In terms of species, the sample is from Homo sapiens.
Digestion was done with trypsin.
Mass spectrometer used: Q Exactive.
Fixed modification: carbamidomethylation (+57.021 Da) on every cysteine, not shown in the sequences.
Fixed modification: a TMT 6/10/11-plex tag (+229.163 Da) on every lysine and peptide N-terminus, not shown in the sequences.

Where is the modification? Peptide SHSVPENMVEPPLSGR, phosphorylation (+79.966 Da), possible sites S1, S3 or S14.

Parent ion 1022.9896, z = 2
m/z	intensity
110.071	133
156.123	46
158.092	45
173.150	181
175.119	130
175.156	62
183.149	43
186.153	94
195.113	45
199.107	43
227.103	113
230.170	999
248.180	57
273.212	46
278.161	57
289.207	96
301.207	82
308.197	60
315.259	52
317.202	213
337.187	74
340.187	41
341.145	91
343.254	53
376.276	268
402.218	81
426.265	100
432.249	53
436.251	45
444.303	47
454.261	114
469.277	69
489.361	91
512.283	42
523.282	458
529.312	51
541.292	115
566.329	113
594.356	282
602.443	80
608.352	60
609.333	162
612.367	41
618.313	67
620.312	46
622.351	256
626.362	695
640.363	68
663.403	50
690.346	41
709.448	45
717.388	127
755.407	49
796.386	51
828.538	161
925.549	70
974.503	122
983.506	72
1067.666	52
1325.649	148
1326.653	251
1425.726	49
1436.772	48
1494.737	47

With the modification at S3, the peptide reads SHS(ph)VPENMVEPPLSGR. The assignment to S3 agrees with b(1) at 317.202 and b(2) at 454.261, while the assignment to S1 does not. The evidence from y(5) at 529.312, y(6) at 626.362 and y(12) at 1325.649 fits S3 and not S14.

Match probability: 99%
Peak assignments:
- 175.12: y(1)
- 529.31: y(5)
- 626.36: y(6)
- 755.41: y(7)
- 1325.65: y(12)
- 317.20: b(1)
- 454.26: b(2)
- 158.09: y(1)-NH3
- 512.28: y(5)-NH3
- 608.35: y(6)-H2O
- 609.33: y(6)-NH3
- 436.25: b(2)-H2O
- 523.28: b(3)-H3PO4
- 622.35: b(4)-H3PO4
- 289.21: a(1)
- 426.27: a(2)
- 308.20: internal PPL
- 341.15: internal PEN
- 110.07: H immonium
- 230.17: cleaved tag